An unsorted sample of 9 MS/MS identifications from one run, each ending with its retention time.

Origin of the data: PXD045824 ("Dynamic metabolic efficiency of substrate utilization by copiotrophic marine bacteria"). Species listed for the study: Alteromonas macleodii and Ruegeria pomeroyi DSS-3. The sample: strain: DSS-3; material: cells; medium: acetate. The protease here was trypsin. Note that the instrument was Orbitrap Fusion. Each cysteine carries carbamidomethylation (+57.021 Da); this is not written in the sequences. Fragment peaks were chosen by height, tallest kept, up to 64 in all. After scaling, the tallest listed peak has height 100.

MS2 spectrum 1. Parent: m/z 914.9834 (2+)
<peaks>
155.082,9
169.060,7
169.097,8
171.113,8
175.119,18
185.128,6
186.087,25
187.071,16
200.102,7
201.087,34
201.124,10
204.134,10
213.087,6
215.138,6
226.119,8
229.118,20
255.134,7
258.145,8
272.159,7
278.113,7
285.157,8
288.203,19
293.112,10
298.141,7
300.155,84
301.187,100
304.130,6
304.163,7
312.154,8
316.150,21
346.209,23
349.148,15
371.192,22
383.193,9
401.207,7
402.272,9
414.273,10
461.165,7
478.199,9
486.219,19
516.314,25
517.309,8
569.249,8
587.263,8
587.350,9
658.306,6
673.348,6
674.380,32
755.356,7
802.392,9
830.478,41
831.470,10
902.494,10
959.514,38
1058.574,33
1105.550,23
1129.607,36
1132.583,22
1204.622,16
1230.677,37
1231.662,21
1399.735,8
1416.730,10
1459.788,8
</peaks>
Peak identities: 169.060 b2-H2O, 171.113 AV internal, 185.128 LA internal, 187.071 b2, 200.102 AQ internal, 201.124 DL-CO internal, 215.138 LT internal, 229.118 DL internal, 258.145 y2-NH3, 272.159 a3, 300.155 b3, 346.209 y3, 371.192 b4, 486.219 b5, 516.314 y5, 587.350 y6, 674.380 y7, 830.478 y9, 959.514 y10, 1058.574 y11, 1230.677 y13
ID: ADLADLTAVEGVSAGLAQK
How sure: 0.99
Eluted at 109.5 min

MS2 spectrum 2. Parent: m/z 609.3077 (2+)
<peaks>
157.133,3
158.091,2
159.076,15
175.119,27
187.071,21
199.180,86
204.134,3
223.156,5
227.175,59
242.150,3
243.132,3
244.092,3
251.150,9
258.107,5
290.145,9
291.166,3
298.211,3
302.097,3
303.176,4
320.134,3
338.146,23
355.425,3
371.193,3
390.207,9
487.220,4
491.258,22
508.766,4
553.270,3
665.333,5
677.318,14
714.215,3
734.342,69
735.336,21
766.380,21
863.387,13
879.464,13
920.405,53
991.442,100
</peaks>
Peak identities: 158.091 y1-NH3, 159.076 GE-CO internal, 175.119 y1, 187.071 GE internal, 199.180 a2, 227.175 b2, 242.150 LAG internal, 244.092 GEG internal, 258.107 AGE internal, 298.211 b3, 303.176 y2, 371.193 LAGE internal, 390.207 y3, 487.220 y10-H2O²⁺, 491.258 y4, 677.318 y6, 734.342 y7, 863.387 y8, 920.405 y9, 991.442 y10
ID: LLAGEGGETSQR
How sure: 0.99
Eluted at 42.1 min

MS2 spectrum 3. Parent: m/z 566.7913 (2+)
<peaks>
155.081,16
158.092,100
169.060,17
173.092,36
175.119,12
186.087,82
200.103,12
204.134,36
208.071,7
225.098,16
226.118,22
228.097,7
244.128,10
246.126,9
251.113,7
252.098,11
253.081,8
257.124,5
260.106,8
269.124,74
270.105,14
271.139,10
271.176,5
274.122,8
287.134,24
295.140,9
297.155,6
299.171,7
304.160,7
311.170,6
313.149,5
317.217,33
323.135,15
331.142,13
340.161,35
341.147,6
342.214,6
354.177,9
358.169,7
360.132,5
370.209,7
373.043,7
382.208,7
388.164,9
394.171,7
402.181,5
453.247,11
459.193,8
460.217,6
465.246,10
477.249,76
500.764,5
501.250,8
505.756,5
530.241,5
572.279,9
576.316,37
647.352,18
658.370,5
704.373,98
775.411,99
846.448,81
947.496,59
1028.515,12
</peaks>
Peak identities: 155.081 AT-H2O internal, 158.092 a2, 169.060 b2-NH3, 173.092 AT internal, 186.087 b2, 200.103 AAG internal, 204.134 y2, 226.118 ATA-H2O internal, 244.128 ATA internal, 246.126 CL-CO internal, 260.106 VC internal, 269.124 b3-H2O, 270.105 b3-NH3, 271.139 AAGA internal, 274.122 CL internal, 287.134 b3, 299.171 AGAV internal, 317.217 y3, 331.142 AVC internal, 340.161 b4-H2O, 341.147 b4-NH3, 358.169 b4, 388.164 GAVC internal, 460.217 y4-NH3, 465.246 y10-H2O²⁺, 477.249 y4, 500.764 y11-H2O²⁺, 576.316 y5, 647.352 y6, 704.373 y7, 775.411 y8, 846.448 y9, 947.496 y10
ID: NATAAGAVCLGK
How sure: 0.99
Eluted at 51.8 min

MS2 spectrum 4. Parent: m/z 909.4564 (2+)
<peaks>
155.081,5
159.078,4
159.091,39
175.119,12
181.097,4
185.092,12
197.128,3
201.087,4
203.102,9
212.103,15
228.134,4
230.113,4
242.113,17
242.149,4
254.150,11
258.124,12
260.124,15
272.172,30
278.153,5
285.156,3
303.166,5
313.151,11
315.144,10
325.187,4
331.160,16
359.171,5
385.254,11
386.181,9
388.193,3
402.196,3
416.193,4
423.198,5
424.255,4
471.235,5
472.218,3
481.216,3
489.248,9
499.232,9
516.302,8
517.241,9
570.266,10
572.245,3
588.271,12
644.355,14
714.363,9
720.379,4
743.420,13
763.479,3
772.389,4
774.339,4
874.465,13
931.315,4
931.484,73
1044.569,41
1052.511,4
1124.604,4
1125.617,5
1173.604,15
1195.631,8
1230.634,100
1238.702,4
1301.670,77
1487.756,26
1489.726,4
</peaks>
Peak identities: 159.078 TG internal, 159.091 imm(W), 175.119 y1, 185.092 b2-H2O, 203.102 b2, 212.103 TGA-H2O internal, 228.134 VQ internal, 230.113 TGA internal, 242.113 b3-H2O, 258.124 AW internal, 260.124 b3, 272.172 y2, 303.166 a4, 313.151 b4-H2O, 315.144 GAW internal, 331.160 b4, 385.254 y3, 386.181 GAWA internal, 416.193 TGAW internal, 489.248 a5, 499.232 b5-H2O, 516.302 y4, 517.241 b5, 570.266 b6-H2O, 588.271 b6, 644.355 y5, 743.420 y6, 774.339 b8, 874.465 y7, 931.484 y8, 1044.569 y9, 1173.604 y10, 1230.634 y11, 1301.670 y12, 1487.756 y13
ID: TTGAWAGEIGMVQMLPR
How sure: 0.99
Eluted at 119.5 min

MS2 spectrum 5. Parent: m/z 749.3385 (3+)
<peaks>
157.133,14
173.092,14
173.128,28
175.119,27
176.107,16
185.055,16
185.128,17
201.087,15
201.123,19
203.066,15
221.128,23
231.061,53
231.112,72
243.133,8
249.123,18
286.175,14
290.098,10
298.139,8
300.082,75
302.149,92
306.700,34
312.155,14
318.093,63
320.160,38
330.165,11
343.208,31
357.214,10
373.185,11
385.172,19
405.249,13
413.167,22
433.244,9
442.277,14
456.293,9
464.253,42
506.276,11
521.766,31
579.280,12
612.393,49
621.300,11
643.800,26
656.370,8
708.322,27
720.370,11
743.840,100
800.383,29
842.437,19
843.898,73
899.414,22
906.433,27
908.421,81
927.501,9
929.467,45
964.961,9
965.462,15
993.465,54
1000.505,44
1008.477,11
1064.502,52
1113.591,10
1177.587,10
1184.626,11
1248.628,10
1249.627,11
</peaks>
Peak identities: 157.133 IA-CO internal, 173.092 AE-CO internal, 173.128 SI-CO internal, 175.119 y1, 185.128 IA internal, 201.087 AE internal, 201.123 SI internal, 203.066 a2, 231.061 b2, 243.133 IE internal, 290.098 a3, 300.082 b3-H2O, 306.700 y5²⁺, 312.155 SIE-H2O internal, 318.093 b3, 330.165 SIE internal, 343.208 y3, 413.167 b4-H2O, 464.253 y8²⁺, 521.766 y9²⁺, 579.280 y10²⁺, 612.393 y5, 643.800 y11²⁺, 708.322 y12²⁺, 743.840 y13²⁺, 800.383 y14²⁺, 843.898 y15²⁺, 899.414 y16-H2O²⁺, 908.421 y16²⁺, 927.501 y8, 964.961 y17²⁺, 965.462 y17²⁺ M+1, 1008.477 y18²⁺
ID: DDSIESIAEEDDAEDLRPAR
How sure: 0.99
Another precursor seems to contribute: FTALASGEVDM[+15.9949]LAR/2 at m/z 748.87, with 249.123 b2, 320.160 b3, 433.244 b4, 506.276 y4, 621.300 y5, 720.370 y6, 906.433 y8, 993.465 y9, 1064.502 y10, 1177.587 y11, 1248.628 y12
Eluted at 88.2 min

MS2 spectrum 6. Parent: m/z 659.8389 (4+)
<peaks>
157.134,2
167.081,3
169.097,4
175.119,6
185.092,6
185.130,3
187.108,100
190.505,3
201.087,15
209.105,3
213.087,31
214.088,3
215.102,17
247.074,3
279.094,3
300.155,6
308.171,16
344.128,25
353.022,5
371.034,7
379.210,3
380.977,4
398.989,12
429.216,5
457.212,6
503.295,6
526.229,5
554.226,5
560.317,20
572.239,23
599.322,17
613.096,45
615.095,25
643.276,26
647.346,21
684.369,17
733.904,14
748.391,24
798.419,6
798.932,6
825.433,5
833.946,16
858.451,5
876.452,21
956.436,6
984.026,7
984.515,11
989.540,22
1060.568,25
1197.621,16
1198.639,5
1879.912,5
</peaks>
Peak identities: 157.134 AL-CO internal, 175.119 y1, 185.092 PD-CO internal, 185.130 AL internal, 187.108 a2, 201.087 AE internal, 209.105 HA internal, 213.087 PD internal, 214.088 PD internal M+1, 215.102 b2, 247.074 DM internal, 300.155 LDA internal, 308.171 GLH internal, 344.128 PDM internal, 379.210 GLHA internal, 457.212 PDML internal, 503.295 y4, 560.317 y5, 572.239 PDMLD internal, 599.322 y11²⁺, 643.276 PDMLDA internal, 647.346 y6, 684.369 y13²⁺, 733.904 y14²⁺, 748.391 y7, 798.419 y15²⁺, 825.433 y16-NH3²⁺, 833.946 y16²⁺, 858.451 y8-H2O, 876.452 y8, 989.540 y9, 1060.568 y10, 1197.621 y11
ID: DVPDMLDALAEVGLHAIQTSGNTIR
How sure: 0.99
Eluted at 151.1 min

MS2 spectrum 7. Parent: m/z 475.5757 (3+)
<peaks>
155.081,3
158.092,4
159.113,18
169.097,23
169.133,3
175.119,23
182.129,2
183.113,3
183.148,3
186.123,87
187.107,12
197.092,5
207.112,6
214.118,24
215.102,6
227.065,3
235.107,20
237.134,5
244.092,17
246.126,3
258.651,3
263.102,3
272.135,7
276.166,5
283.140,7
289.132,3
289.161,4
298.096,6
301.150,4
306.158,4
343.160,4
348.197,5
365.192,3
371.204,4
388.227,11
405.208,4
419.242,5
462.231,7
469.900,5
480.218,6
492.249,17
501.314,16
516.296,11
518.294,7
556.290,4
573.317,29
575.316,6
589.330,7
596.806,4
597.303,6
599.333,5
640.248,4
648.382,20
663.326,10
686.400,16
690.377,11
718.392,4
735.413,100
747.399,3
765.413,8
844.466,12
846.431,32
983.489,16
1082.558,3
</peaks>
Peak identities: 158.092 y1-NH3, 175.119 y1, 187.107 a2, 197.092 b2-H2O, 215.102 b2, 258.651 y4²⁺, 289.132 y2-NH3, 306.158 y2, 343.160 b3, 365.192 QVH internal, 419.242 y3, 469.900 parent-NH3³⁺, 480.218 DQVH internal, 492.249 y8²⁺, 516.296 y4, 556.290 y5-NH3, 573.317 y5, 597.303 y10-NH3²⁺, 663.326 y11²⁺, 686.400 y6, 846.431 y7, 983.489 y8, 1082.558 y9
ID: VDQVHCIGPLMR
How sure: 0.99
Another precursor seems to contribute: NVSFIVNR/2 at m/z 474.77, with 214.118 b2, 289.161 y2, 301.150 b3, 388.227 y3, 501.314 y4, 648.382 y5, 735.413 y6
Eluted at 71.7 min

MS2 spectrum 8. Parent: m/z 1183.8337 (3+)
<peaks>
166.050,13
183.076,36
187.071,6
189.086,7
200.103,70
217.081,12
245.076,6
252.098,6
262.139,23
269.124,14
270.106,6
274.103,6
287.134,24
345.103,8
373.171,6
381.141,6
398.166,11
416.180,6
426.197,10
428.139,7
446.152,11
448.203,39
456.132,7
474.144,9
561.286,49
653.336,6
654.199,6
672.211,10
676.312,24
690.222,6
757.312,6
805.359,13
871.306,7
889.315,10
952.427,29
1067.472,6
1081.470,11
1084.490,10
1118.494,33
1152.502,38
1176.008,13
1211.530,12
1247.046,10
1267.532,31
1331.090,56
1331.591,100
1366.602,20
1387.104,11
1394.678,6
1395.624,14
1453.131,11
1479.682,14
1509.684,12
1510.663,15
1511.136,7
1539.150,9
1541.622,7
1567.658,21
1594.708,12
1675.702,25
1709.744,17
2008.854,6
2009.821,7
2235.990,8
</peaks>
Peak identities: 183.076 b2-NH3, 187.071 EG internal, 189.086 SE-CO internal, 200.103 b2, 217.081 SE internal, 245.076 DE internal, 262.139 y2, 269.124 b3-H2O, 270.106 b3-NH3, 274.103 SEG internal, 287.134 b3, 345.103 GGDD internal, 373.171 y3-H2O, 398.166 b4-H2O, 416.180 b4, 426.197 PAAAD internal, 448.203 y4, 561.286 y5, 676.312 y6, 805.359 y7, 871.306 b9-H2O, 889.315 b9, 952.427 y8, 1081.470 y9, 1118.494 y20²⁺, 1152.502 y10, 1176.008 y21²⁺, 1211.530 y22²⁺, 1247.046 y23²⁺, 1267.532 y11, 1331.090 y25²⁺, 1331.591 y25²⁺ M+1, 1366.602 y12, 1387.104 y26-NH3²⁺, 1395.624 y26²⁺, 1453.131 y27²⁺, 1479.682 y13, 1539.150 y29²⁺, 1567.658 y30²⁺, 1594.708 y14, 1675.702 y32²⁺, 1709.744 y15, 2008.854 y18, 2235.990 y20
ID: AQSEGGDDEPAAADARPSDDDIVDAEFEDLGEDK
How sure: 0.99
Eluted at 102.0 min

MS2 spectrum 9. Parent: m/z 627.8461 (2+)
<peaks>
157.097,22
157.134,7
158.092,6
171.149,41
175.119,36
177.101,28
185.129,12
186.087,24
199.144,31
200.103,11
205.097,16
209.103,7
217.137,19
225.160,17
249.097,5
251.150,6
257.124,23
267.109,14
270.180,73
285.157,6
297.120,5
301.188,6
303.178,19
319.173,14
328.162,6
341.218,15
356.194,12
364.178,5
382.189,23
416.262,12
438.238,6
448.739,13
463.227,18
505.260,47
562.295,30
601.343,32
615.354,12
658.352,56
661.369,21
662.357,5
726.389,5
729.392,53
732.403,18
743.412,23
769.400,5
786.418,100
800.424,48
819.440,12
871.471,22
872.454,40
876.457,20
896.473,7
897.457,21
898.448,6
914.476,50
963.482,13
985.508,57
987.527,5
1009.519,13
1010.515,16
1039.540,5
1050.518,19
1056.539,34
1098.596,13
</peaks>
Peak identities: 157.097 b2, 158.092 y1-NH3, 175.119 y1, 257.124 AQG internal, 270.180 b3, 303.178 y2, 341.218 b4, 416.262 y3, 601.343 y5, 729.392 y6, 769.400 y7-NH3, 786.418 y7, 897.457 y8-NH3, 914.476 y8, 985.508 y9, 1098.596 y10
ID: GVLAQGQGQIQR
How sure: 0.99
Another precursor seems to contribute: MIHEQNGVLGR/2 at m/z 627.32, with 382.189 b3, 615.354 y6, 743.412 y7, 872.454 y8, 1009.519 y9
Eluted at 52.0 min